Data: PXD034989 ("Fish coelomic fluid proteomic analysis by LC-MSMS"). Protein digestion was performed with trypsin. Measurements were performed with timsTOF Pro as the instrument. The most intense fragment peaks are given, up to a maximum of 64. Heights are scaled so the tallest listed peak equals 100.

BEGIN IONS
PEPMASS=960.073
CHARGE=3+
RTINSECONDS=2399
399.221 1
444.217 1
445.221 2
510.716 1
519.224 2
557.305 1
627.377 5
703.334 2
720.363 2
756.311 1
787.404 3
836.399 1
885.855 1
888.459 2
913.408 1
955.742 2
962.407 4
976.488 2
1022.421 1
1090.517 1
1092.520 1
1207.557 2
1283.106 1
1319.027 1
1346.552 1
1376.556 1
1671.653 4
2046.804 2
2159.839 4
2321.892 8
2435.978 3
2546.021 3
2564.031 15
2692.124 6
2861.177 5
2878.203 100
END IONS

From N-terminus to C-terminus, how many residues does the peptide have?
24 residues long.

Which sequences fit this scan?
1. WKELYDSDAVC[+57.0215]TC[+57.0215]C[+57.0215]DSTC[+57.0215]PSAKPK - 0.99

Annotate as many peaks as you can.
444.217 b3+
510.716 b8-NH3++
519.224 b8++
557.305 b4+
627.377 y6+
703.334 b5-NH3+
720.363 b5+
756.311 y13++
787.404 y7+
885.855 y15++
888.459 y8+
1022.421 y18++
1090.517 y10+
1207.557 b10+
1346.552 y23++
1671.653 y14+
2321.892 y20+
2546.021 y22-H2O+
2564.031 y22+
2692.124 y23+
2878.203 precursor+

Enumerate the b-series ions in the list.
b3, b4, b5, b8 and b10.

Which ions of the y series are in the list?
y6, y7, y8, y10, y13, y14, y15, y18, y20, y22 and y23.

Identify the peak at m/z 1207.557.
Ion: b10+. m/z: 1207.557. Corresponds to the first 10 residues (WKELYDSDAV), charge 1+.

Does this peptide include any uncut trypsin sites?
Count: 1. Location: after K2.